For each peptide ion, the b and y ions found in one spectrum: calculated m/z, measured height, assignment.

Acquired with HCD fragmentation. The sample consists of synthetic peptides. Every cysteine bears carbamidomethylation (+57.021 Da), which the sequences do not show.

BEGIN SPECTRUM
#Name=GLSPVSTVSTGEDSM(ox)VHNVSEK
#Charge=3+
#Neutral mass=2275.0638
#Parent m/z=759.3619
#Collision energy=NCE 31
| Ion m/z | Int. | assignment |
| --- | --- | --- |
| 147.113 | 28 | y1 |
| 171.113 | 45 | b2 |
| 258.145 | 31 | b3 |
| 276.155 | 11 | y2 |
| 355.198 | 9 | b4 |
| 363.187 | 38 | y3 |
| 462.256 | 15 | y4 |
| 523.750 | 11 | y9^2+ |
| 576.299 | 30 | y5 |
| 674.296 | 44 | y12^2+ |
| 713.358 | 39 | y6 |
| 724.820 | 24 | y13^2+ |
| 768.336 | 90 | y14^2+ |
| 812.426 | 8 | y7 |
| 817.870 | 44 | y15^2+ |
| 868.394 | 27 | y16^2+ |
| 911.910 | 100 | y17^2+ |
| 959.461 | 10 | y8 |
| 961.444 | 25 | y18^2+ |
| 1009.970 | 29 | y19^2+ |
| 1046.494 | 14 | y9 |
| 1161.521 | 15 | y10 |
| 1290.563 | 9 | y11 |
| 1347.584 | 27 | y12 |
| 1448.632 | 11 | y13 |
| 1535.664 | 18 | y14 |
END SPECTRUM

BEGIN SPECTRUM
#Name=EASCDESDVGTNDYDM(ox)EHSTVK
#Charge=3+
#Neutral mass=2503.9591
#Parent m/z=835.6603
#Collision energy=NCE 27
| Ion m/z | Int. | assignment |
| --- | --- | --- |
| 147.113 | 10 | y1 |
| 201.087 | 19 | b2 |
| 246.181 | 3 | y2 |
| 288.119 | 6 | b3 |
| 347.229 | 3 | y3 |
| 424.203 | 2 | y7^2+ |
| 434.261 | 15 | y4 |
| 448.150 | 4 | b4 |
| 481.716 | 5 | y8^2+ |
| 563.248 | 11 | y9^2+ |
| 571.320 | 7 | y5 |
| 620.761 | 8 | y10^2+ |
| 677.783 | 12 | y11^2+ |
| 700.362 | 2 | y6 |
| 728.306 | 15 | y12^2+ |
| 756.817 | 100 | y13^2+ |
| 779.251 | 2 | b7 |
| 806.351 | 35 | y14^2+ |
| 847.398 | 12 | y7 |
| 863.865 | 31 | y15^2+ |
| 894.278 | 4 | b8 |
| 907.381 | 79 | y16^2+ |
| 962.425 | 12 | y8 |
| 971.902 | 35 | y17^2+ |
| 1029.416 | 70 | y18^2+ |
| 1109.431 | 27 | y19^2+ |
| 1125.488 | 11 | y9 |
| 1152.947 | 35 | y20^2+ |
| 1240.515 | 8 | y10 |
| 1354.558 | 10 | y11 |
| 1512.627 | 15 | y13 |
END SPECTRUM

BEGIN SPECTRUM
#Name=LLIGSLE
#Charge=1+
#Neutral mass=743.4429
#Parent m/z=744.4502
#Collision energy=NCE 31
| Ion m/z | Int. | assignment |
| --- | --- | --- |
| 148.060 | 15 | y1 |
| 227.175 | 100 | b2 |
| 261.145 | 42 | y2 |
| 340.259 | 11 | b3 |
| 348.177 | 8 | y3 |
| 397.281 | 14 | b4 |
| 405.198 | 16 | y4 |
| 484.313 | 32 | b5 |
| 518.282 | 48 | y5 |
END SPECTRUM

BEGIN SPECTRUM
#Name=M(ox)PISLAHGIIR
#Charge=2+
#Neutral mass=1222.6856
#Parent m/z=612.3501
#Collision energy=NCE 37
| Ion m/z | Int. | assignment |
| --- | --- | --- |
| 175.119 | 17 | y1 |
| 245.095 | 19 | b2 |
| 288.203 | 4 | y2 |
| 298.187 | 9 | y5^2+ |
| 333.706 | 5 | y6^2+ |
| 358.180 | 15 | b3 |
| 390.248 | 1 | y7^2+ |
| 401.287 | 2 | y3 |
| 433.764 | 8 | y8^2+ |
| 445.212 | 3 | b4 |
| 458.309 | 23 | y4 |
| 490.306 | 3 | y9^2+ |
| 538.832 | 6 | y10^2+ |
| 595.367 | 32 | y5 |
| 629.333 | 1 | b6 |
| 666.405 | 41 | y6 |
| 779.489 | 27 | y7 |
| 866.521 | 100 | y8 |
| 979.605 | 29 | y9 |
| 1076.657 | 19 | y10 |
END SPECTRUM

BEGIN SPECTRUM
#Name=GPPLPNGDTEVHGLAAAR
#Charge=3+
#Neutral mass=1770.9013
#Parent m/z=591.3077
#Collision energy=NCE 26
| Ion m/z | Int. | assignment |
| --- | --- | --- |
| 155.081 | 12 | b2 |
| 252.134 | 15 | b3 |
| 348.201 | 2 | y7^2+ |
| 365.218 | 9 | b4 |
| 512.780 | 2 | y10^2+ |
| 558.336 | 5 | y6 |
| 598.805 | 2 | y12^2+ |
| 655.826 | 4 | y13^2+ |
| 704.352 | 100 | y14^2+ |
| 760.894 | 8 | y15^2+ |
| 794.463 | 2 | y8 |
| 809.421 | 39 | y16^2+ |
| 923.506 | 1 | y9 |
| 1024.553 | 1 | y10 |
| 1196.602 | 1 | y12 |
END SPECTRUM

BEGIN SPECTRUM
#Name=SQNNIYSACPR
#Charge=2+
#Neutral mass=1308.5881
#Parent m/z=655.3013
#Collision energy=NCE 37
| Ion m/z | Int. | assignment |
| --- | --- | --- |
| 175.119 | 6 | y1 |
| 216.098 | 33 | b2 |
| 272.172 | 16 | y2 |
| 330.141 | 6 | b3 |
| 432.202 | 10 | y3 |
| 444.184 | 8 | b4 |
| 503.239 | 13 | y4 |
| 557.268 | 4 | b5 |
| 590.271 | 41 | y5 |
| 753.335 | 100 | y6 |
| 866.419 | 19 | y7 |
| 980.462 | 15 | y8 |
| 1094.505 | 26 | y9 |
END SPECTRUM

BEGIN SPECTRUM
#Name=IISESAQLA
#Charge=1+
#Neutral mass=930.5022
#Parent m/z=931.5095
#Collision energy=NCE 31
| Ion m/z | Int. | assignment |
| --- | --- | --- |
| 227.175 | 76 | b2 |
| 314.207 | 35 | b3 |
| 443.250 | 42 | b4 |
| 530.282 | 32 | b5 |
| 601.319 | 42 | b6 |
| 729.378 | 100 | b7 |
| 842.462 | 23 | b8 |
END SPECTRUM

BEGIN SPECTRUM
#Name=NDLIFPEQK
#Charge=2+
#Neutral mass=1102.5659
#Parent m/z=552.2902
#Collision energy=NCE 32
| Ion m/z | Int. | assignment |
| --- | --- | --- |
| 147.113 | 12 | y1 |
| 230.077 | 72 | b2 |
| 275.171 | 21 | y2 |
| 324.671 | 1 | y5^2+ |
| 343.161 | 85 | b3 |
| 404.214 | 5 | y3 |
| 456.245 | 8 | b4 |
| 501.267 | 100 | y4 |
| 603.314 | 8 | b5 |
| 648.335 | 93 | y5 |
| 761.419 | 41 | y6 |
| 829.409 | 2 | b7 |
| 874.503 | 17 | y7 |
| 989.530 | 4 | y8 |
END SPECTRUM

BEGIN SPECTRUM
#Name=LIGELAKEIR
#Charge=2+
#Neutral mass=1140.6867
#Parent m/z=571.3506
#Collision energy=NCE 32
| Ion m/z | Int. | assignment |
| --- | --- | --- |
| 175.119 | 3 | y1 |
| 227.175 | 15 | b2 |
| 284.197 | 7 | b3 |
| 288.203 | 18 | y2 |
| 413.239 | 5 | b4 |
| 417.246 | 4 | y3 |
| 429.756 | 4 | y7^2+ |
| 458.267 | 31 | y8^2+ |
| 514.809 | 22 | y9^2+ |
| 545.341 | 12 | y4 |
| 616.378 | 22 | y5 |
| 729.462 | 21 | y6 |
| 915.526 | 100 | y8 |
| 1028.610 | 6 | y9 |
END SPECTRUM

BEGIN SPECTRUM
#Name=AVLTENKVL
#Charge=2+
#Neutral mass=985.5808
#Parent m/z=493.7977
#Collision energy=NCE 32
| Ion m/z | Int. | assignment |
| --- | --- | --- |
| 132.102 | 32 | y1 |
| 171.113 | 100 | b2 |
| 231.170 | 6 | y2 |
| 284.197 | 12 | b3 |
| 352.203 | 5 | y6^2+ |
| 359.265 | 13 | y3 |
| 385.245 | 7 | b4 |
| 408.745 | 4 | y7^2+ |
| 473.308 | 12 | y4 |
| 514.287 | 4 | b5 |
| 602.351 | 20 | y5 |
| 628.330 | 5 | b6 |
| 703.398 | 50 | y6 |
| 756.425 | 8 | b7 |
| 816.483 | 35 | y7 |
| 855.493 | 12 | b8 |
END SPECTRUM

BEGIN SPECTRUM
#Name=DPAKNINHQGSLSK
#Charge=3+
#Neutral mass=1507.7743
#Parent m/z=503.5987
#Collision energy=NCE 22
| Ion m/z | Int. | assignment |
| --- | --- | --- |
| 147.113 | 40 | y1 |
| 378.704 | 40 | y7^2+ |
| 445.728 | 60 | b8^2+ |
| 491.282 | 60 | y5 |
| 509.757 | 100 | b9^2+ |
| 549.289 | 60 | y10^2+ |
| 613.336 | 60 | y11^2+ |
| 619.341 | 40 | y6 |
| 638.326 | 20 | b12^2+ |
| 648.855 | 100 | y12^2+ |
| 681.842 | 60 | b13^2+ |
END SPECTRUM

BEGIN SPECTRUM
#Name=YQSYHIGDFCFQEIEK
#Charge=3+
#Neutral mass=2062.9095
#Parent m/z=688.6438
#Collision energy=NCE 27
| Ion m/z | Int. | assignment |
| --- | --- | --- |
| 147.113 | 12 | y1 |
| 276.155 | 14 | y2 |
| 292.129 | 41 | b2 |
| 340.145 | 4 | b5^2+ |
| 379.161 | 4 | b3 |
| 389.239 | 9 | y3 |
| 397.208 | 3 | y6^2+ |
| 425.198 | 2 | b7^2+ |
| 477.223 | 8 | y7^2+ |
| 482.712 | 5 | b8^2+ |
| 518.282 | 15 | y4 |
| 550.758 | 4 | y8^2+ |
| 556.246 | 2 | b9^2+ |
| 636.261 | 3 | b10^2+ |
| 646.341 | 19 | y5 |
| 679.283 | 10 | b5 |
| 693.324 | 5 | y11^2+ |
| 709.795 | 1 | b11^2+ |
| 761.853 | 29 | y12^2+ |
| 773.825 | 2 | b12^2+ |
| 792.367 | 6 | b6 |
| 793.409 | 41 | y6 |
| 838.346 | 4 | b13^2+ |
| 843.385 | 7 | y13^2+ |
| 849.389 | 2 | b7 |
| 886.901 | 100 | y14^2+ |
| 950.930 | 20 | y15^2+ |
| 953.440 | 20 | y7 |
| 964.416 | 12 | b8 |
| 1100.508 | 9 | y8 |
| 1111.484 | 9 | b9 |
| 1215.535 | 6 | y9 |
| 1271.515 | 4 | b10 |
| 1272.557 | 35 | y10 |
| 1385.641 | 13 | y11 |
| 1418.583 | 1 | b11 |
END SPECTRUM

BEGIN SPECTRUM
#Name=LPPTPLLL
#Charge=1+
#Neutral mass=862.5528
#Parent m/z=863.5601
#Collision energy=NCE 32
| Ion m/z | Int. | assignment |
| --- | --- | --- |
| 211.144 | 39 | b2 |
| 245.186 | 9 | y2 |
| 409.245 | 25 | b4 |
| 455.323 | 32 | y4 |
| 506.297 | 18 | b5 |
| 619.381 | 21 | b6 |
| 653.423 | 12 | y6 |
| 732.465 | 24 | b7 |
| 750.476 | 100 | y7 |
END SPECTRUM

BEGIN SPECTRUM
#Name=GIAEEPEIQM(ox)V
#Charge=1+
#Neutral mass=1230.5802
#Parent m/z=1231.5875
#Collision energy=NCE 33
| Ion m/z | Int. | assignment |
| --- | --- | --- |
| 171.113 | 11 | b2 |
| 242.150 | 33 | b3 |
| 265.122 | 39 | y2 |
| 371.193 | 20 | b4 |
| 393.180 | 21 | y3 |
| 500.235 | 21 | b5 |
| 506.264 | 16 | y4 |
| 597.288 | 20 | b6 |
| 726.330 | 31 | b7 |
| 732.360 | 100 | y6 |
| 839.415 | 14 | b8 |
END SPECTRUM